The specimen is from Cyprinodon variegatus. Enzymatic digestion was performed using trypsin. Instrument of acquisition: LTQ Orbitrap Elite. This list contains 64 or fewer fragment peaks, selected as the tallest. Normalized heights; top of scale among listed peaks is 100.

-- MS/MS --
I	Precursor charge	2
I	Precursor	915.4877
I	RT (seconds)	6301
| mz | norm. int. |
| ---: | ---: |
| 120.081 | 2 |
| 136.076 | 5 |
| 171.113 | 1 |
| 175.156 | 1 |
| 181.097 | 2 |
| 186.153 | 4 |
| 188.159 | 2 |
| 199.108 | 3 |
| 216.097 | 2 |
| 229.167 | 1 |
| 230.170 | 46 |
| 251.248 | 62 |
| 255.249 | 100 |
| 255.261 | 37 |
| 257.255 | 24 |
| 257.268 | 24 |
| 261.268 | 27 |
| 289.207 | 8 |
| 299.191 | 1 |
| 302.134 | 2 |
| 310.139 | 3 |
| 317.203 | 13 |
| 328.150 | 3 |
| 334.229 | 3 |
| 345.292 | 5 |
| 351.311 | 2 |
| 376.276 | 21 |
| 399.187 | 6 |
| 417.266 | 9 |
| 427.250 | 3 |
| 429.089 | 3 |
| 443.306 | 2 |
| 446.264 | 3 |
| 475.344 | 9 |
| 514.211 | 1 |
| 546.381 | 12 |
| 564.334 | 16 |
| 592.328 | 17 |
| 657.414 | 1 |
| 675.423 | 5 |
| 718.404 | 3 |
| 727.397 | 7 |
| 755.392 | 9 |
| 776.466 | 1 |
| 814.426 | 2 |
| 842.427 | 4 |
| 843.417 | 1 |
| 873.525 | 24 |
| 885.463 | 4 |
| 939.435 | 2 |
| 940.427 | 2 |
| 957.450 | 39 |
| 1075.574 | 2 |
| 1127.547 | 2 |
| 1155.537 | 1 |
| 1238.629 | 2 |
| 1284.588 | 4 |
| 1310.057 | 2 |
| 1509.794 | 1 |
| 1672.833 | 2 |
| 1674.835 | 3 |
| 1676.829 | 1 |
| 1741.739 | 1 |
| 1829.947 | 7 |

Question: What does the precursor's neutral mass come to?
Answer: Using (m/z − 1.00728) × 2, the mass is 1828.961 Da.

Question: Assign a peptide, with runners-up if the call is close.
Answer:
- [TMT6plex]-SQFYSDPTEAVK[TMT6plex] (confident)

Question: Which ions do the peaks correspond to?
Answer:
  120.081 imm(F)
  136.076 imm(Y)
  230.170 cleaved tag
  289.207 a1
  302.134 int TEA
  310.139 int PTE-H2O
  317.203 b1
  328.150 int PTE
  376.276 y1
  399.187 int PTEA
  417.266 a2
  427.250 b2-H2O
  475.344 y2
  546.381 y3
  564.334 a3
  592.328 b3
  657.414 y4-H2O
  675.423 y4
  727.397 a4
  755.392 b4
  776.466 y5
  814.426 a5
  842.427 b5
  873.525 y6
  939.435 b6-H2O
  940.427 b6-NH3
  957.450 b6
  1075.574 y8
  1155.537 b8
  1284.588 b9

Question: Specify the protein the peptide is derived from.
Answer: Succinyl-CoA:3-ketoacid-coenzyme A transferase (A0A3Q2CU35), residues 49 to 60; number of other genes with the same peptide: 1.